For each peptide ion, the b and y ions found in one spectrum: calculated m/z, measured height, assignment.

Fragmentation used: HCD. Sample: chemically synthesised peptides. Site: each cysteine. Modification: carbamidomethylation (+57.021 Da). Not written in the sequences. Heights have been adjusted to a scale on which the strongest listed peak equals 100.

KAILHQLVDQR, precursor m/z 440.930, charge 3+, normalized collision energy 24
175.119 : 3 y1
200.139 : 2 b2
209.606 : 1 y3^2
259.140 : 2 y4^2
282.187 : 11 b5^2
303.178 : 100 y2
313.223 : 2 b3
315.682 : 1 y5^2
346.216 : 30 b6^2
379.711 : 7 y6^2
402.758 : 16 b7^2
418.204 : 18 y3
426.307 : 7 b4
448.241 : 19 y7^2
452.292 : 7 b8^2
504.783 : 12 y8^2
509.806 : 40 b9^2
517.273 : 32 y4
561.325 : 19 y9^2
563.366 : 18 b5
573.835 : 1 b10^2
596.844 : 56 y10^2
630.357 : 28 y5
691.425 : 3 b6
758.416 : 11 y6
804.509 : 1 b7
895.474 : 2 y7
1008.559 : 1 y8

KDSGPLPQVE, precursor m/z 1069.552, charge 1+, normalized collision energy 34
148.060 : 2 y1
244.129 : 14 b2
247.129 : 1 y2
331.161 : 4 b3
375.187 : 3 y3
388.183 : 6 b4
472.240 : 90 y4
485.235 : 7 b5
585.324 : 3 y5
598.320 : 100 b6
682.377 : 9 y6
695.372 : 8 b7
739.398 : 6 y7
823.431 : 21 b8
826.430 : 4 y8
922.499 : 24 b9
941.457 : 1 y9

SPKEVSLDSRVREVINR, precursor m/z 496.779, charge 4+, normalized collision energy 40
157.097 : 28 b3^2
175.119 : 80 y1
185.092 : 16 b2
289.162 : 3 y2
313.187 : 4 b3
371.211 : 2 b7^2
376.891 : 100 y9^3
402.246 : 7 y3
415.234 : 2 y10^3
442.230 : 7 b4
443.267 : 7 y7^2
472.240 : 2 b9^2
481.939 : 8 y12^3
501.314 : 5 y4
514.962 : 21 y13^3
541.298 : 3 b5
557.976 : 40 y14^3
564.833 : 11 y9^2
600.674 : 33 y15^3
622.347 : 4 y10^2
633.025 : 3 y16^3
678.889 : 2 y11^2
722.405 : 4 y12^2
771.939 : 2 y13^2
836.460 : 4 y14^2